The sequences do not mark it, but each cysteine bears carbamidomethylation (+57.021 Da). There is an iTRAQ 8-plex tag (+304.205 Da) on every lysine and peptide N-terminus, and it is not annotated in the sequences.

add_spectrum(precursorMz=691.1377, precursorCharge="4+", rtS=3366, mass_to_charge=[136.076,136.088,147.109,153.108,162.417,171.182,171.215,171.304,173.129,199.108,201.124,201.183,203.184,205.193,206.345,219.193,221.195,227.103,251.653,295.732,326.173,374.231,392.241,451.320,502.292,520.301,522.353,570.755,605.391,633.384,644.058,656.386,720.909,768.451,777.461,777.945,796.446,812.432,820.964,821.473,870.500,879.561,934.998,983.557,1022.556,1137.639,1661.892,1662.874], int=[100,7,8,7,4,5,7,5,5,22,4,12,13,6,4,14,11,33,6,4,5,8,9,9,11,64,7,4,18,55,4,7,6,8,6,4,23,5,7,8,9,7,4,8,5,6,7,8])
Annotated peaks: 451.320: y1, 522.353: y2, 879.561: y5, 656.386: y8^2, 720.909: y9^2, 777.461: y10^2, 820.964: y11^2, 870.500: y12^2, 983.557: y14^2, 392.241: b1, 520.301: b2, 633.384: b3, 796.446: b4, 1022.556: b6, 768.451: y10-H2O^2, 502.292: b2-H2O, 605.391: a3, 173.129: SL-CO internal, 199.108: PE-CO internal, 201.124: SL internal, 227.103: PE internal, 136.076: Imm-Y, 821.473: y11^2 isotope
Leading candidate: SQLYPEVSLEEFRPFLAK
Assignment confidence: firm, 99%
Matched intensity: 72% | Cleavages seen: 12 of 17 | Precursor neutral mass: 2760.522 Da | Stretches of unproven order: P5-E6, E11-R13, P14-L16

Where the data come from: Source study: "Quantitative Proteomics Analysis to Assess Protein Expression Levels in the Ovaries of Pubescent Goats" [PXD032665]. Taxonomy: Capra hircus. The sample: strain: Anhui white goat; material: ovary; itraq mix: prepubertal and pubertal ovaries. The proteins underwent trypsin digestion. Recorded on Q Exactive HF.